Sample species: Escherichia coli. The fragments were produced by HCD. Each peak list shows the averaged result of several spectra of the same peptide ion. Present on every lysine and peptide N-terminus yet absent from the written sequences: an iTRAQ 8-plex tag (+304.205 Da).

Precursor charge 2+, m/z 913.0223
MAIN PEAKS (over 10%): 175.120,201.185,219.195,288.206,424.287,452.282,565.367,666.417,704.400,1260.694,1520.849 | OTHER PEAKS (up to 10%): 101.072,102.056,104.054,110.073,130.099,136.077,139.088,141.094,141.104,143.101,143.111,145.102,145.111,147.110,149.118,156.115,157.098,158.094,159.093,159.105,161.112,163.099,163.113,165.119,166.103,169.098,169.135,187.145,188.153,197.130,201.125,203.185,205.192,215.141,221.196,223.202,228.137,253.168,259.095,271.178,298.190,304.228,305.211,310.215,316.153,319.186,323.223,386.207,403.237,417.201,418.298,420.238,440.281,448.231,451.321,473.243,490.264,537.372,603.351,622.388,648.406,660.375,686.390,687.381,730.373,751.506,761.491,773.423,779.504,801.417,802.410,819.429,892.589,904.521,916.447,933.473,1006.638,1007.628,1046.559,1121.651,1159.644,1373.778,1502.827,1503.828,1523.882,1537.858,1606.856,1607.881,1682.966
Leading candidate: FITIINN[Deamidated]TLSDIR
Chance of being right: 99%
Molecular formula: C75[13C]7H137N20[15N]O25 | Calculated mass: 1824.0300 Da | Explained intensity: 66% | Bond coverage: 12 of 12 | Protein's organism: Escherichia coli
Labelled peaks: y1-NH3 158.09 | y1 175.12 | int(IT-CO) 187.15 | int(IT-H2O) 197.13 | int(LS) 201.13 | int(IT) 215.14 | int(IN) 228.14 | y2-NH3 271.18 | y2 288.21 | intact tag 305.21 | int(LSD) 316.15 | y3-NH3 386.21 | y3 403.24 | int(N[Deamidated]TLS) 417.20 | a1 424.29 | b1 452.28 | y4-NH3 473.24 | y4 490.26 | a2 537.37 | b2 565.37 | y5 603.35 | b3-H2O 648.41 | b3 666.42 | y6-H2O 686.39 | y6 704.40 | a4 751.51 | b4-H2O 761.49 | b4 779.50 | y7-H2O 801.42 | y7-NH3 802.41 | y7 819.43 | b5 892.59 | prec-NH3^2+ 904.52 | y8-NH3 916.45 | y8 933.47 | b6 1006.64 | b6 isotope 1007.63 | y9 1046.56 | b7 1121.65 | y10 1159.64 | y11 1260.69 | y12 1373.78 | b11 1537.86